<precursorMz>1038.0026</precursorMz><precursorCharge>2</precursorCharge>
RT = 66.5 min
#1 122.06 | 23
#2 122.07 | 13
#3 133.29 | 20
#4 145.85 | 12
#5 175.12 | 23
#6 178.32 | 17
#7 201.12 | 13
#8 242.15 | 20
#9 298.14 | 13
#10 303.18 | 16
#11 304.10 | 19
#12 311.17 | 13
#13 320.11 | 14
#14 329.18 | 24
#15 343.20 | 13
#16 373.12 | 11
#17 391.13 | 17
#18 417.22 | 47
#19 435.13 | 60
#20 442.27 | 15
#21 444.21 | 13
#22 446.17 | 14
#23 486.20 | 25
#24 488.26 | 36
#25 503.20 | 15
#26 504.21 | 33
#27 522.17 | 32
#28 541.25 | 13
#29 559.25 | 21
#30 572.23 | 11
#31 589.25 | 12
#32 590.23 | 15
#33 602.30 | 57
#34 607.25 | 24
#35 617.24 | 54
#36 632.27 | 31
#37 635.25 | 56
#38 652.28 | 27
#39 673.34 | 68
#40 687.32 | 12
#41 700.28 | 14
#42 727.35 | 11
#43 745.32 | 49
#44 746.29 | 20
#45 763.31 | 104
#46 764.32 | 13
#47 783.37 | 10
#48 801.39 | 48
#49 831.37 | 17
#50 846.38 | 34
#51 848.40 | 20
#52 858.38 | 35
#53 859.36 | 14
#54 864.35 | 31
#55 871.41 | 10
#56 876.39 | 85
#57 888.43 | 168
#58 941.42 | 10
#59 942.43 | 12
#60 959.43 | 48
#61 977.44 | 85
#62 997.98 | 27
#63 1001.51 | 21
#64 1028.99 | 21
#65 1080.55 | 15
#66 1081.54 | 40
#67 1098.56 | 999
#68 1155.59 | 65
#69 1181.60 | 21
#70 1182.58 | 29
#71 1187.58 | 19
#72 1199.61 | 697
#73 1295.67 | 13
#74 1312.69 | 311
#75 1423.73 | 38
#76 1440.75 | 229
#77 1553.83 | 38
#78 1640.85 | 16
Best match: MGMDSLQITPISQANANQR
Assignment confidence: 99%
Formula: C84H143N27O30S2
Mass error: -1.4 ppm
Intensity explained: 85%
Observed mass: 2073.991 Da
Stretches of unproven order: M1-M3
Fragment matches: 175.12 is y1, 201.12 is internal SL, 242.15 is internal LQ, 303.18 is y2, 304.10 is internal GMD, 311.17 is internal SLQ-H2O, 320.11 is b3, 329.18 is internal SLQ, 343.20 is internal QIT, 391.13 is internal GMDS, 417.22 is y3, 435.13 is b4, 442.27 is internal SLQI, 444.21 is internal DSLQ, 488.26 is y4, 522.17 is b5, 602.30 is y5, 607.25 is a6, 617.24 is b6-H2O, 635.25 is b6, 673.34 is y6, 763.31 is b7, 801.39 is y7, 848.40 is a8, 858.38 is b8-H2O, 859.36 is b8-NH3, 876.39 is b8, 888.43 is y8, 959.43 is b9-H2O, 977.44 is b9, 1001.51 is y9, 1028.99 is prec-H2O++, 1080.55 is y10-H2O, 1081.54 is y10-NH3, 1098.56 is y10, 1181.60 is y11-H2O, 1182.58 is y11-NH3, 1187.58 is b11, 1199.61 is y11, 1295.67 is y12-NH3, 1312.69 is y12, 1423.73 is y13-NH3, 1440.75 is y13, 1553.83 is y14

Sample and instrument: Species listed for the study: Yarrowia lipolytica and Rhodotorula toruloides. Experimental condition: strain: IFO0880; material: cells; method: label-free data-dependent acquisition, Orbitrap Fusion Lumos. Proteins were cut into peptides with trypsin. Fragmentation by HCD.